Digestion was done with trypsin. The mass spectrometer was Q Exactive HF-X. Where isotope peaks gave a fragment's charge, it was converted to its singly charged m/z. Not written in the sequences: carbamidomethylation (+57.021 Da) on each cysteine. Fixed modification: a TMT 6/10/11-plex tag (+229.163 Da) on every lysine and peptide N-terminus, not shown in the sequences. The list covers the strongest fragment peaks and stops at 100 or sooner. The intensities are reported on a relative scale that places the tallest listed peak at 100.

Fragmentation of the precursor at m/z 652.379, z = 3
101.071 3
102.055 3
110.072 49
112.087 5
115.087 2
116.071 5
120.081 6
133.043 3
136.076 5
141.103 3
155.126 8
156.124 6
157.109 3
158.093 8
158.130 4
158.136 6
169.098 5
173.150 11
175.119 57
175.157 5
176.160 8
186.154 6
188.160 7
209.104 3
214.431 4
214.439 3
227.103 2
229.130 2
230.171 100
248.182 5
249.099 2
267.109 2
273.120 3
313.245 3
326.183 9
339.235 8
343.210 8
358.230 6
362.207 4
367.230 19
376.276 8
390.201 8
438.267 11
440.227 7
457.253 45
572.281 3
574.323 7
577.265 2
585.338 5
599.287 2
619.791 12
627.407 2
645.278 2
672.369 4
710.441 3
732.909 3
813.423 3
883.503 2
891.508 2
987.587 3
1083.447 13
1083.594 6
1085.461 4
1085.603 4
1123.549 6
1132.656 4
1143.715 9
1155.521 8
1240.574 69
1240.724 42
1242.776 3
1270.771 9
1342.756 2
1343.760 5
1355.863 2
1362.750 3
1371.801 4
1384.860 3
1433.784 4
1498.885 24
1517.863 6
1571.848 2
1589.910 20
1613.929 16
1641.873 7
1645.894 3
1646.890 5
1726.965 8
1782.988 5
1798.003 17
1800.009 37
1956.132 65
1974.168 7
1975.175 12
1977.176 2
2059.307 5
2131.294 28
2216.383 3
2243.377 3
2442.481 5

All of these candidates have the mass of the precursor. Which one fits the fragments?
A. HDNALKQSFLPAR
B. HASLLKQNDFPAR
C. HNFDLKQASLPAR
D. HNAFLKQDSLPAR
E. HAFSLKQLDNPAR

E fits best.

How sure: very strong, 99%
Interpreted peaks: 230.171 (whole tag); 175.119 (y_1); 110.072 (immonium H); 457.253 (y_4); 1498.885 (b_9); 367.230 (b_1); 438.267 (b_2); 326.183 (y_3-NH3); 1270.771 (b_7); 343.210 (y_3); 339.235 (a_1); 158.093 (y_1-NH3); 440.227 (y_4-NH3); 1517.863 (y_11); 120.081 (immonium F); 585.338 (b_3); 112.087 (immonium R-NH3); 672.369 (b_4); 813.423 (y_7); 572.281 (y_5); 1242.776 (a_7); 101.071 (immonium Q); 157.109 (y_1-H2O); 229.130 (y_4 2+)